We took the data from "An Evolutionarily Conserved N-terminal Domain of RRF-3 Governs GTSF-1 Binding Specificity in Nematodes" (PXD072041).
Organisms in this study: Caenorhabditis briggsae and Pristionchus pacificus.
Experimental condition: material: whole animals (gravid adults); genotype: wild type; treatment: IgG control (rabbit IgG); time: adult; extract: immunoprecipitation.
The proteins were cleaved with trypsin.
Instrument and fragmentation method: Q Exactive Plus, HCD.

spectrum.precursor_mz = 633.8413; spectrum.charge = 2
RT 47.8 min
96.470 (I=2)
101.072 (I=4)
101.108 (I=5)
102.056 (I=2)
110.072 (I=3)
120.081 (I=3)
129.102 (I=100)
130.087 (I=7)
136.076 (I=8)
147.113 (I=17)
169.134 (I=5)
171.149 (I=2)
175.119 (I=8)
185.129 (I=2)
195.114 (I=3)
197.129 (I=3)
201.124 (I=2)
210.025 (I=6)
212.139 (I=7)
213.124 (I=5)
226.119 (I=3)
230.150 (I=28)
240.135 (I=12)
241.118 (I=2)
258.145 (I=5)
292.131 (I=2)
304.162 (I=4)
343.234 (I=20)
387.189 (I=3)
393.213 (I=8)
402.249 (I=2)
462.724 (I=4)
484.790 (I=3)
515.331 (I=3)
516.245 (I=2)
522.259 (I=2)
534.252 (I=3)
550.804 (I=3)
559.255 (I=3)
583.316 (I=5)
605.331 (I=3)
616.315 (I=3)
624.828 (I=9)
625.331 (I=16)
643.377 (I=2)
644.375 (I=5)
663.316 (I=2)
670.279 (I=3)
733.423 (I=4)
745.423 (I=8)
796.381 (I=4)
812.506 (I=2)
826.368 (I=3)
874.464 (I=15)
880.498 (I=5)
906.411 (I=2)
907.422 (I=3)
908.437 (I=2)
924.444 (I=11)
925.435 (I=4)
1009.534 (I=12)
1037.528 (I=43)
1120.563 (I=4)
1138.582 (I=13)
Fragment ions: 147.113 y1 +K | 343.234 y3 +PV | 733.423 y6 +VYQ | 880.498 y7 +F | 1009.534 y8 +E | 1138.582 y9 +E | 258.145 b2 +KE | 387.189 b3 +E | 534.252 b4 +F | 796.381 b6 +VY | 924.444 b7 +Q | 462.724 b7++ | 1120.563 b9 +PV | 129.102 y1-H2O | 130.087 y1-NH3 | 240.135 b2-H2O | 241.118 b2-NH3 | 516.245 b4-H2O | 907.422 b7-NH3 | 101.108 a1 | 230.150 a2 | 624.828 prec-H2O++ | 625.331 prec-NH3++ | 169.134 internal PV-CO | 197.129 internal PV | 226.119 internal QP | 292.131 internal YQ | 101.072 Imm-Q | 102.056 Imm-E | 120.081 Imm-F | 136.076 Imm-Y
What it could be:
  KEEFVYQPVK [confident, 99%]
Modified residues: none; Chemical formula: C60H91N13O17; Calculated monoisotopic mass: 1265.6656 Da; Matched intensity: 65%; Backbone bonds with an ion: 7 of 9; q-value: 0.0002; Protein match: Cap-specific mRNA (nucleoside-2'-O-)-methyltransferase 2 (WBGene00118197, A0A2A6BF34); Taxon: Pristionchus pacificus; Residues the ladder does not order: V5-Y6, P8-V9